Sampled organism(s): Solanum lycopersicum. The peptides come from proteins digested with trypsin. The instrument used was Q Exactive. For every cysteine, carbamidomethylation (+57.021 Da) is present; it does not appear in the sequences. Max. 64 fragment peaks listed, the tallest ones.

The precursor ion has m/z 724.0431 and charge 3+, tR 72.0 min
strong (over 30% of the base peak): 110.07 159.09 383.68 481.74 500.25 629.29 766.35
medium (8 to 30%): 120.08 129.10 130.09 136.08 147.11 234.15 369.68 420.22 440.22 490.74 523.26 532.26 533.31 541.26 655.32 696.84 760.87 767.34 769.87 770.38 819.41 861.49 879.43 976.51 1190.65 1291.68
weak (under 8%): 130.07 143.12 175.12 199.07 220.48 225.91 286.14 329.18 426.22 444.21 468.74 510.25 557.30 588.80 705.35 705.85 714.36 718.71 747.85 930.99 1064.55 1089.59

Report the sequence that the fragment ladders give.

Taking the precursor at m/z 724.0431 with its charge of 3+, we get a neutral mass of 2169.107 Da.

In the y series, reading runs from the C-terminus and begins at water plus a proton (19.018):
y1 147.11: +128.09 = K
y2 234.15: +87.04 = S
y3 420.22: +186.07 = W
y4 533.31: +113.09 = L/I
y 861.49: +328.18 = a gap, left open
y 976.51: +115.02 = D
y 1089.59: +113.08 = L/I
y 1190.65: +101.06 = T
y 1291.68: +101.03 = T
Interval from the last y ion to the full peptide (MH+): 878.43 = a gap, left open

The b ladder begins at 1.007 (a proton) and is read from the N-terminus:
b 500.25: +499.24 = a gap, left open
b 629.29: +129.04 = E
b 766.35: +137.06 = H
b 879.43: +113.08 = L/I

So far the sequence reads (499.24 Da)EHLTTLD(328.18 Da)LWSK, with masses in place of the unread parts. I and L are not distinguished.

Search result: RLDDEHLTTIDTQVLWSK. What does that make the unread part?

499.24: RLDD, 499.239 by calculation
328.18: TQV, 328.175 by calculation
Peptide mass: 2169.107 Da (calculated).

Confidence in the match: 99%
Annotated peaks:
147.11 y1
234.15 y2
420.22 y3
533.31 y4
861.49 y7
976.51 y8
1089.59 y9
1190.65 y10
1291.68 y11
500.25 b4
629.29 b5
766.35 b6
383.68 b6^2
879.43 b7
440.22 b7^2
490.74 b8^2
541.26 b9^2
655.32 b11^2
705.85 b12^2
769.87 b13^2
819.41 b14^2
129.10 y1-18
130.09 y1-17
481.74 b8-18^2
532.26 b9-18^2
588.80 b10-18^2
696.84 b12-18^2
760.87 b13-18^2
329.18 TQV internal
444.21 DTQV internal
110.07 immonium H
159.09 immonium W
770.38 b13^2 13C